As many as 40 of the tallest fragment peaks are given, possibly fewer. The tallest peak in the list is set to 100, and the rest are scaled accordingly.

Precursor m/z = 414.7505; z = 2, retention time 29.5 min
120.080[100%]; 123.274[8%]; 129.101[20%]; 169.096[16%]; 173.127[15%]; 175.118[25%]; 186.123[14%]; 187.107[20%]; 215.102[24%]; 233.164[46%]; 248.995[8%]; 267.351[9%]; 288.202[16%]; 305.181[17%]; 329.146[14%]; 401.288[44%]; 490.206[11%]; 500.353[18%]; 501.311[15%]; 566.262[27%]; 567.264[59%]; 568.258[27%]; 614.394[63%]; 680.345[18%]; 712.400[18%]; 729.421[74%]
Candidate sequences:
1) VDNVLLR [confident]
Monoisotopic mass: 827.4865 Da | Bonds covered: 6 of 6 | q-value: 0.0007 | Order not fixed by the main ion series: none
Peak assignments: y1 (175.118), y2 (288.202), y3 (401.288), y4 (500.353), y5 (614.394), y6 (729.421), b2 (215.102), b3 (329.146), y6-NH3 (712.400), a2 (187.107)

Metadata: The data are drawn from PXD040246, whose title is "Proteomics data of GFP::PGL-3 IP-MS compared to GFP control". The sample was taken from Caenorhabditis elegans. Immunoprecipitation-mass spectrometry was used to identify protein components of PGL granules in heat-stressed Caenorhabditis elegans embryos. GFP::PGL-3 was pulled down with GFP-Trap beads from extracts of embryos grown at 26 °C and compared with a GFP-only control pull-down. Sample conditions: material: embryos; treatment: heat stress (26 °C); extract: GFP-Trap immunoprecipitation. Protease for the digest: trypsin. Fragmentation was carried out by HCD, with Orbitrap Exploris 480 as the instrument.